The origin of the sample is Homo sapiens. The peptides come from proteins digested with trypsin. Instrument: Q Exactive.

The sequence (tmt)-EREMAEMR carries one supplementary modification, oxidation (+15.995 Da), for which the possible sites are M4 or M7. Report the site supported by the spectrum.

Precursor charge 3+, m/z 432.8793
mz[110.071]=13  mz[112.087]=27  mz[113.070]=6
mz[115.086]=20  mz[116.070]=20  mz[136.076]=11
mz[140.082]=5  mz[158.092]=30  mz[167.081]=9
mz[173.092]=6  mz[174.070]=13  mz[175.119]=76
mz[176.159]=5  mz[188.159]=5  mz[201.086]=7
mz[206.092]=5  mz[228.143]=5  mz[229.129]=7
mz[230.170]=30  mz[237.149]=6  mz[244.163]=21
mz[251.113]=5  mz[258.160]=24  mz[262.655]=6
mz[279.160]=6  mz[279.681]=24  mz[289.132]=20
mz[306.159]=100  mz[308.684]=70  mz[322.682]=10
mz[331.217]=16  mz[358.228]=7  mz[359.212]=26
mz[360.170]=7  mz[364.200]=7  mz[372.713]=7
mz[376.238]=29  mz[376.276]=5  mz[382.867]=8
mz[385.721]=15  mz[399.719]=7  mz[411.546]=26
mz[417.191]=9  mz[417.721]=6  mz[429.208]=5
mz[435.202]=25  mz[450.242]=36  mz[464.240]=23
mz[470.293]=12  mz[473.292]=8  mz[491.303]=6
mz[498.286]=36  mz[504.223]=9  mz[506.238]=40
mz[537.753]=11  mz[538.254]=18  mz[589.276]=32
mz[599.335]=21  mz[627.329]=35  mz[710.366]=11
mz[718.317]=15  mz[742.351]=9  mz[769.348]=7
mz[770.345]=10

There is a fit between y2 at 306.159, y3 at 435.202 and y4 at 506.238 and M4, and none between y2 at 306.159, y3 at 435.202 and y4 at 506.238 and M7. Site = M4; peptide = (tmt)-EREM(ox)AEMR.

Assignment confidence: almost certain
Annotation: 112.087 (R-NH3 immonium), 158.092 (y1-NH3), 175.119 (y1), 230.170 (tag ion), 258.160 (b2²⁺), 289.132 (y2-NH3), 306.159 (y2), 322.682 (b3²⁺), 331.217 (a1), 359.212 (b1), 411.546 (p-CH4SO³⁺), 417.191 (y3-H2O), 435.202 (y3), 498.286 (b2-NH3), 504.223 (int(REM(ox)A)), 506.238 (y4), 589.276 (y5-CH4SO), 627.329 (b3-NH3), 718.317 (y6-CH4SO)